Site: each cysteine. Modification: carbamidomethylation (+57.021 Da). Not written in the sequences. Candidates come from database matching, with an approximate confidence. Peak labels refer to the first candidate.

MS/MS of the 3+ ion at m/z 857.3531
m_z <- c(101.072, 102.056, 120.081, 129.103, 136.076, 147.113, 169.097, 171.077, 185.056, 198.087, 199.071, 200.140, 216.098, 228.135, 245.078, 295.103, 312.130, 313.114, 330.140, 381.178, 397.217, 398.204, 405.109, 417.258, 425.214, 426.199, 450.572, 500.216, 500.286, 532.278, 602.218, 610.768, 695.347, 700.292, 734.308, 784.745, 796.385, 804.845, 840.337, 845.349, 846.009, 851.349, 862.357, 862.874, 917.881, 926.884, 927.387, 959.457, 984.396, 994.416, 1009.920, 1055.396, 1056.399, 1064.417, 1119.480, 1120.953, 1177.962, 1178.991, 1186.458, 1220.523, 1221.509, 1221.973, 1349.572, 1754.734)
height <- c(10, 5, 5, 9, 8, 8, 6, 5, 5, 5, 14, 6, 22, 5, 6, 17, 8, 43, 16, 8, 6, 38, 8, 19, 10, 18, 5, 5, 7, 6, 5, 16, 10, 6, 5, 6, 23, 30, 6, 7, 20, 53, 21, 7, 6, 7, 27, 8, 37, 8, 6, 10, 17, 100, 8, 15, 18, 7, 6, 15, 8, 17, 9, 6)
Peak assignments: 1064.417 y17^2+; 851.349 prec-H2O^3+; 313.114 b3-NH3; 984.396 y16^2+; 804.845 y13^2+; 796.385 y6; 216.098 b2; 862.357 y14^2+; 417.258 y3; 426.199 b4-NH3; 1177.962 y19^2+; 330.140 b3; 610.768 y9^2+; 1120.953 y18^2+; 1220.523 y9; 199.071 b2-NH3; 1055.396 y17-H2O^2+; 425.214 b4-H2O; 101.072 a1; 695.347 y5; 1349.572 y10; 129.103 y1-H2O; 1221.509 y20^2+; 959.457 y7; 312.130 b3-H2O; 1119.480 y8; 136.076 imm. Y; 147.113 y1; 926.884 y15^2+; 917.881 y15-H2O^2+; 245.078 int. DE; 200.140 int. NI-CO; 532.278 y4; 102.056 imm. E; 198.087 b2-H2O; 228.135 int. NI
Best match: QSNICDEDSATETCYTYDRNK [secure, 99%]
Mass error: +1.6 ppm
Share of listed intensity explained: 69%
Cleavages seen: 17 of 20
From protein: Immunoglobulin J chain (JCHAIN, P01591)
Residues: 110-130
Taxon: Homo sapiens
Observed mass: 2569.037 Da
Residues whose order the peaks leave open: S9-T11, R19-N20

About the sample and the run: Species: Homo sapiens. The sample: material: colorectal tissue, microdissected cells (FFPE); clinical group: adenoma. Fragmentation used: HCD.